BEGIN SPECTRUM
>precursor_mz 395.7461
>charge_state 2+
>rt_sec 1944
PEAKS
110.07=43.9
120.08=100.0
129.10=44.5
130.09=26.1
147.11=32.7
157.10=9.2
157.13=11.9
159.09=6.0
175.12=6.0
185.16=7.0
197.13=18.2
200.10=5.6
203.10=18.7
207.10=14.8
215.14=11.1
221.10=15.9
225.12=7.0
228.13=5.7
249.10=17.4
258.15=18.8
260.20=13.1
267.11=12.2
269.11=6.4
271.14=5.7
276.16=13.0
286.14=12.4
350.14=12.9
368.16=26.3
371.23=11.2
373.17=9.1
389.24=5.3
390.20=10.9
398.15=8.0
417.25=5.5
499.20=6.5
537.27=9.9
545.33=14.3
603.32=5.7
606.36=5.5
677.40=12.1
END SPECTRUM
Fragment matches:
- y(1)+, 147.11
- y(2)+, 260.20
- y(5)+, 606.36
- y(6)+, 677.40
- y(1)-H2O+, 129.10
- y(1)-NH3+, 130.09
- a(2)+, 157.13
- int AQA, 271.14
- Imm-F, 120.08
Potential peptides:
1. LAQAFIK (prob. 0.98)
Modifications: none
Mass error: +3.5 ppm
Intensity explained: 40%
Backbone bonds with an ion: 4 of 6
Measured neutral mass: 789.478 Da
Residues whose order the peaks leave open: Q3-F5
Probably mixed in: TEHMFFNEK, charge 3, m/z 394.85; its peaks: y(2)+ 276.16, b(3)+ 368.16, y(3)+ 390.20, b(4)+ 499.20, y(4)+ 537.27

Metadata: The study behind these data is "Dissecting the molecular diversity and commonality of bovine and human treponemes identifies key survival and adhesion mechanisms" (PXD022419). Conditions of this sample: organism: Treponema pedis; material: cell pellet. The digestion used trypsin. For these measurements the instrument was Q Exactive.